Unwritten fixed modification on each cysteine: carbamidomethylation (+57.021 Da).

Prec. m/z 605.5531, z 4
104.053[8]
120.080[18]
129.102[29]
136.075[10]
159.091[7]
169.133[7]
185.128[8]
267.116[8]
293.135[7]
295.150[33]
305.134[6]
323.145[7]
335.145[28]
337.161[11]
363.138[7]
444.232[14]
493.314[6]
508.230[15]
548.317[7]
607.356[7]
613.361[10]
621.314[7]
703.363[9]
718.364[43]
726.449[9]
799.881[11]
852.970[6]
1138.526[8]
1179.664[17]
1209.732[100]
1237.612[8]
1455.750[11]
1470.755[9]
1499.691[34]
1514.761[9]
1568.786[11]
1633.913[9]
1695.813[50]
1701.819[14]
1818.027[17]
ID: MYKEEGLNAFYKGVAPLWM[Oxidation]R
Confidence: 0.60
Alternatives: none close
Annotated peaks:
m/z 508.230: y3
m/z 621.314: y4
m/z 718.364: y5
m/z 1568.786: y13
m/z 1701.819: b15
m/z 444.232: y3-CH4SO
m/z 267.116: a2
m/z 104.053: Imm-M
m/z 120.080: Imm-F
m/z 136.075: Imm-Y
m/z 159.091: Imm-W

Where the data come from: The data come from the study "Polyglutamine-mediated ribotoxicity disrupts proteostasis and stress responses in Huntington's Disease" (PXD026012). The study covers Homo sapiens and Mus musculus. The protease here was trypsin. Processing: isotope clusters collapsed and converted to charge 1; other peaks left as measured.